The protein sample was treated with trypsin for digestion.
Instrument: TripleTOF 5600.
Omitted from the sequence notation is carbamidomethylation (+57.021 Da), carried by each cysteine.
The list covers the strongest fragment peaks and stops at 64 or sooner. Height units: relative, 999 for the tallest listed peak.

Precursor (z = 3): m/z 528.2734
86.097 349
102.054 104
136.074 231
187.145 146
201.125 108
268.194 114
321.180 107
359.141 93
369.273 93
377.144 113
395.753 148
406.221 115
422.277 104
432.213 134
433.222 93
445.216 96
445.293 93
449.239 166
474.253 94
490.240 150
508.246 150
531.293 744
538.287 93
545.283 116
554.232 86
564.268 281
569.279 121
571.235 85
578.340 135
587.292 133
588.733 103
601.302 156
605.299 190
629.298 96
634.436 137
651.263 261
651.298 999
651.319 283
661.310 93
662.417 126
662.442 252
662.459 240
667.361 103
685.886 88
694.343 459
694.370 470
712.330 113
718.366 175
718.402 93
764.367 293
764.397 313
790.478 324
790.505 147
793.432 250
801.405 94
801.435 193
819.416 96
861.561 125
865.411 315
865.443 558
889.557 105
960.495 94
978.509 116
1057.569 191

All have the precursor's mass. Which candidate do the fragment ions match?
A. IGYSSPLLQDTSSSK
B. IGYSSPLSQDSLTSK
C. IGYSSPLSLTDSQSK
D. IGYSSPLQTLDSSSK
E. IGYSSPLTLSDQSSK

Answer: E
Count the b and y ions that match: 8 for A, 7 for B, 9 for C, 8 for D and 13 for E.

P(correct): 0.99
Ions assigned:
86.10  imm L/I
136.07  imm Y
321.18  y(3)
432.21  y(4)-NH3
433.22  y(8)^2+
449.24  y(4)
490.24  b(5)-H2O
508.25  b(5)
538.29  y(10)^2+
564.27  y(5)
587.29  b(6)-H2O
605.30  b(6)
651.30  y(6)
718.37  b(7)
764.37  y(7)
801.41  b(8)-H2O
819.42  b(8)
865.41  y(8)
960.50  y(9)-H2O
978.51  y(9)
1057.57  y(10)-H2O